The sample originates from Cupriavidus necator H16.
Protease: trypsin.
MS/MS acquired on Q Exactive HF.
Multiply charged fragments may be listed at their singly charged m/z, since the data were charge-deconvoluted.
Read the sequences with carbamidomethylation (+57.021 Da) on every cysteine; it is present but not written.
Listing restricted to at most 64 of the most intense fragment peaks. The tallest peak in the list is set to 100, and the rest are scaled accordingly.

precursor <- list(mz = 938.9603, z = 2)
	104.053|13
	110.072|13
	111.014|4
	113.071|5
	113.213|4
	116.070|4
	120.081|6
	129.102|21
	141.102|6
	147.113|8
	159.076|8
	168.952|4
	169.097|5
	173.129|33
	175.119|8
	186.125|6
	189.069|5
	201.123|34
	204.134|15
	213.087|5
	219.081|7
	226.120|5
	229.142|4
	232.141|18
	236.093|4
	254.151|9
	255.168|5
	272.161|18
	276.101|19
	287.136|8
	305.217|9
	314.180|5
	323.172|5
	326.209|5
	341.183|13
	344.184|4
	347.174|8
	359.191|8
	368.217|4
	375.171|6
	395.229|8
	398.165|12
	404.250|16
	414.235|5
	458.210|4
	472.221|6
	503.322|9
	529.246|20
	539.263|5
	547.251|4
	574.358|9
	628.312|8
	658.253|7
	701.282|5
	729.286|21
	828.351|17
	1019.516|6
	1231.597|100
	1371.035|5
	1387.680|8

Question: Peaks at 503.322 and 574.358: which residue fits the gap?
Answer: The gap amounts to 71.036; the matching residue is alanine (A) at residue mass 71.037.

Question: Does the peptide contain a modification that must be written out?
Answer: No modifications to list.

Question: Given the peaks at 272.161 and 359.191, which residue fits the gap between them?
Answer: The step is 87.030; serine (S) has residue mass 87.032 and matches it.

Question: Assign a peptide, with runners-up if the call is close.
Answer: SLASMGVPDGQMEAVSLGK
Confidence: 99%

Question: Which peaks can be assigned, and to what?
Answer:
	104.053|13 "imm. M"
	110.072|13 "n/a"
	111.014|4 "n/a"
	113.071|5 "n/a"
	113.213|4 "n/a"
	116.070|4 "n/a"
	120.081|6 "n/a"
	129.102|21 "y1-H2O"
	141.102|6 "n/a"
	147.113|8 "y1"
	159.076|8 "AS internal"
	168.952|4 "n/a"
	169.097|5 "n/a"
	173.129|33 "a2"
	175.119|8 "n/a"
	186.125|6 "y2-H2O"
	189.069|5 "MG internal"
	201.123|34 "b2"
	204.134|15 "y2"
	213.087|5 "PD internal"
	219.081|7 "SM internal"
	226.120|5 "n/a"
	229.142|4 "n/a"
	232.141|18 "n/a"
	236.093|4 "n/a"
	254.151|9 "b3-H2O"
	255.168|5 "n/a"
	272.161|18 "b3"
	276.101|19 "SMG internal"
	287.136|8 "n/a"
	305.217|9 "n/a"
	314.180|5 "n/a"
	323.172|5 "n/a"
	326.209|5 "n/a"
	341.183|13 "b4-H2O"
	344.184|4 "n/a"
	347.174|8 "n/a"
	359.191|8 "b4"
	368.217|4 "n/a"
	375.171|6 "SMGV internal"
	395.229|8 "n/a"
	398.165|12 "PDGQ internal"
	404.250|16 "y4"
	414.235|5 "n/a"
	458.210|4 "n/a"
	472.221|6 "b5-H2O"
	503.322|9 "y5"
	529.246|20 "b6-H2O"
	539.263|5 "n/a"
	547.251|4 "b6"
	574.358|9 "y6"
	628.312|8 "b7-H2O"
	658.253|7 "PDGQME internal"
	701.282|5 "n/a"
	729.286|21 "n/a"
	828.351|17 "n/a"
	1019.516|6 "y10"
	1231.597|100 "y12"
	1371.035|5 "n/a"
	1387.680|8 "y14"

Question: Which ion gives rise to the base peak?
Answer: The peak at m/z 1231.597 is assigned to y12, which represents the last 12 residues (PDGQMEAVSLGK), charge 1+.